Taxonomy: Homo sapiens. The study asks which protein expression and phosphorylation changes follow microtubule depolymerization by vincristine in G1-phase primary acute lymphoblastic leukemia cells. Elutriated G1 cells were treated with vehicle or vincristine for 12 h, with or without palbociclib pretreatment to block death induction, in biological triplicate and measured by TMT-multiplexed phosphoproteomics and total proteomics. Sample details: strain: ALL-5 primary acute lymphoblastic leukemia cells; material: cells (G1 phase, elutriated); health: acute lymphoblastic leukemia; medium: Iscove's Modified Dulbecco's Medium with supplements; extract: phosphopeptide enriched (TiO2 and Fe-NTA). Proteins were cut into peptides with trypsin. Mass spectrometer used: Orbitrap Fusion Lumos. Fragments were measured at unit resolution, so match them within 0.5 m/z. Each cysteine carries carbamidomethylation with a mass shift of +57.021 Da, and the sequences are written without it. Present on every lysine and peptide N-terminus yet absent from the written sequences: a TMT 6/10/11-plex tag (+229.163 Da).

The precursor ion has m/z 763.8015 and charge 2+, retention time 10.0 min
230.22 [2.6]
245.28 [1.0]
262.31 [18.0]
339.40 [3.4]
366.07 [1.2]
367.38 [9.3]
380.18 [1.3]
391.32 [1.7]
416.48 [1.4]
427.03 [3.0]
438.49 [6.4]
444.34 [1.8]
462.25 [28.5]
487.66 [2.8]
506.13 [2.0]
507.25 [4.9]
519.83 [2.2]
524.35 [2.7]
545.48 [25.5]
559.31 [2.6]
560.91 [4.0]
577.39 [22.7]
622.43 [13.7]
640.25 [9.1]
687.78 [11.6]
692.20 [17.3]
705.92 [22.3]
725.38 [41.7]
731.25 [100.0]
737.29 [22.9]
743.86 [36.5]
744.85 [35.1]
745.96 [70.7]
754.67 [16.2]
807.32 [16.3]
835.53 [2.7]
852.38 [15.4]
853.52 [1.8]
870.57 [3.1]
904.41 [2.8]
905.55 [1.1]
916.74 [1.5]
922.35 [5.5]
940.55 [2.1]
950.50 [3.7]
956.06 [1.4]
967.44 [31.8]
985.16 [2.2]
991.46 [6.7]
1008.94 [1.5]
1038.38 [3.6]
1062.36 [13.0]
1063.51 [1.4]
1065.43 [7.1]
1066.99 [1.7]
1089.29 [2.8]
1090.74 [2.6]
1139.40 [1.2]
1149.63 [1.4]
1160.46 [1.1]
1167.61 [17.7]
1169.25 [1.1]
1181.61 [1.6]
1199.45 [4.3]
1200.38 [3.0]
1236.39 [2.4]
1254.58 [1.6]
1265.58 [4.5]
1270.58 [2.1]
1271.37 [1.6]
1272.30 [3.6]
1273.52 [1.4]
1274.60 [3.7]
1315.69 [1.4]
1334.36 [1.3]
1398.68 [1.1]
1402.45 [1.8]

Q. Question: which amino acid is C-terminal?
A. R, arginine.

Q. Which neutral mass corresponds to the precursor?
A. 1525.588 Da; that is (m/z − 1.00728) times 2.

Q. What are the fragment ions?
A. 262.31 [y2], 462.25 [y4], 807.32 [y7], 1089.29 [y9], 545.48 [y9^2], 367.38 [b1], 438.49 [b2], 835.53 [b5], 950.50 [b6], 1065.43 [b7], 1265.58 [b9], 559.31 [y5-18], 904.41 [y8-18], 991.46 [y9-98], 1062.36 [y10-98], 507.25 [b3-98], 622.43 [b4-98], 737.29 [b5-98], 852.38 [b6-98], 427.03 [b6-98^2], 967.44 [b7-98], 1038.38 [b8-98], 519.83 [b8-98^2], 1167.61 [b9-98], 1254.58 [b10-98], 339.40 [a1], 577.39 [y5 or a3], 692.20 [y6 or a4], 754.67 [parent-18^2], 853.52 [b6-98 M+1], 905.55 [y8-18 M+1], 1063.51 [y10-98 M+1]

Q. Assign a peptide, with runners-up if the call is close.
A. HAS(ph)DDDDAESR
How sure: 99%

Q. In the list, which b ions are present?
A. b1, b2, b5, b6, b7 and b9.

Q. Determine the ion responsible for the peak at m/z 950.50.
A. That peak, m/z 950.50, is b6: the first 6 residues (HASDDD), charge 1+.

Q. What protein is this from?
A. INO80 complex subunit D (INO80D, Q53TQ3), residues 357 to 367.